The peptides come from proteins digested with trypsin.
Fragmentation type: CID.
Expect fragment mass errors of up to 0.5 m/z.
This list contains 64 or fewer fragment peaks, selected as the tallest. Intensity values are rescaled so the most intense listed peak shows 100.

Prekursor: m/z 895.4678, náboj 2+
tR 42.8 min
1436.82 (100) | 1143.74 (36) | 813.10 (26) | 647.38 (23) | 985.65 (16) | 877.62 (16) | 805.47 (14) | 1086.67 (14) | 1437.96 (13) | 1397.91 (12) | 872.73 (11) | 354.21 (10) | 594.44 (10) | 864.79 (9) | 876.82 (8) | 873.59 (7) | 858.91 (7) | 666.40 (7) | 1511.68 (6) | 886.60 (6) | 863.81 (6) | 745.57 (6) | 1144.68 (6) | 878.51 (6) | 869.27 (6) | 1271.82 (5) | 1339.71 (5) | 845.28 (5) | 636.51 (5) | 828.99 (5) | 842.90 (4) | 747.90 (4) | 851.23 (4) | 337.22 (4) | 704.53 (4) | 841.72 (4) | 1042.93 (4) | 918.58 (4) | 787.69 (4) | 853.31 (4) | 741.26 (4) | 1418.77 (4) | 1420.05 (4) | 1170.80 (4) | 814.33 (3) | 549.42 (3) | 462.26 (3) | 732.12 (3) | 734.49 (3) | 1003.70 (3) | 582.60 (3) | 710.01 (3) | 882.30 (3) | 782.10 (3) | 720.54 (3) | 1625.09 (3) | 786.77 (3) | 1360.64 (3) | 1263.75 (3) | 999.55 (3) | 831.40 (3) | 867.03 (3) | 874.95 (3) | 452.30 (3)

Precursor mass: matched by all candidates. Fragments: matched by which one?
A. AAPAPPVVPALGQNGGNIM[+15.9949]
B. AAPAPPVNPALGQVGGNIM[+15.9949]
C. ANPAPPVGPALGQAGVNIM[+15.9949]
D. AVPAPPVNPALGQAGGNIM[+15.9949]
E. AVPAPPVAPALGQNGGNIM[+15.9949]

ANPAPPVGPALGQAGVNIM[+15.9949], labeled C. The b and y ions that match come to 3 for A, 6 for B, 18 for C, 4 for D and 3 for E.

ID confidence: 99%
What each peak is: 549.42: y5 | 805.47: y8 +GQA | 918.58: y9 +L | 1086.67: y11 +PA | 1143.74: y12 +G | 1339.71: y14 +PV | 1436.82: y15 +P | 354.21: b4 | 647.38: b7 +PPV | 704.53: b8 +G | 872.73: b10 +PA | 985.65: b11 +L | 1170.80: b13 +GQ | 1397.91: b16 +AGV | 1625.09: b18 +NI | 337.22: b4-NH3 | 886.60: precursor-H2O 2+ | 873.59: b10 13C | 1144.68: y12 13C | 1437.96: y15 13C